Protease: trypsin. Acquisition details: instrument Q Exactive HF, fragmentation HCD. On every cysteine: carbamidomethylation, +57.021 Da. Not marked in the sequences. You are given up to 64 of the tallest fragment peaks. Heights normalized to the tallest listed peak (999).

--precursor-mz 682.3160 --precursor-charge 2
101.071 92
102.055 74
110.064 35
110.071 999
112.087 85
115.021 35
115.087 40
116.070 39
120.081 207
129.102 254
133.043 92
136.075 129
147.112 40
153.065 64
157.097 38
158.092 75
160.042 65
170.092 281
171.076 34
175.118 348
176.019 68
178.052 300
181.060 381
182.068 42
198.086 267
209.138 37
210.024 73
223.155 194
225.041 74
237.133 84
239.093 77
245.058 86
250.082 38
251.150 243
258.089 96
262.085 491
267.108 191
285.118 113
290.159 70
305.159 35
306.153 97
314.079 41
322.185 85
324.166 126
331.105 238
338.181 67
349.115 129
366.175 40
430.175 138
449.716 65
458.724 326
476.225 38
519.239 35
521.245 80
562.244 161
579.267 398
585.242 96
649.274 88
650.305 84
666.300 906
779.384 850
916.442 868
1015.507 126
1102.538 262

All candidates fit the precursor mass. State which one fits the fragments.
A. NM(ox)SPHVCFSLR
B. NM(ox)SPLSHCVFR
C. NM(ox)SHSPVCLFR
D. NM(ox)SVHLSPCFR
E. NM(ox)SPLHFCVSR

D, sequence NM(ox)SVHLSPCFR.

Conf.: high
Fragment ions: imm H (110.071); y5 (666.300); y7 (916.442); y6 (779.384); b2 (262.085); y4 (579.267); y1 (175.118); y7++ (458.724); b2-CH4SO (198.086); y9 (1102.538); int HL (251.150); b3-H2O (331.105); imm F (120.081); int HL-CO (223.155); y4-NH3 (562.244); b4-H2O (430.175); b3 (349.115); int SVH (324.166); y8 (1015.507); b3-CH4SO (285.118); int SVH-H2O (306.153); b5 (585.242); int PC (258.089); imm C(cam) (133.043); y5-NH3 (649.274); b2-NH3 (245.058); y2 (322.185); imm R-NH3 (112.087); int VH (237.133); b5-CH4SO (521.245); y1-NH3 (158.092); int HLS (338.181); y7-H2O++ (449.716); int VH-CO (209.138); y2-NH3 (305.159)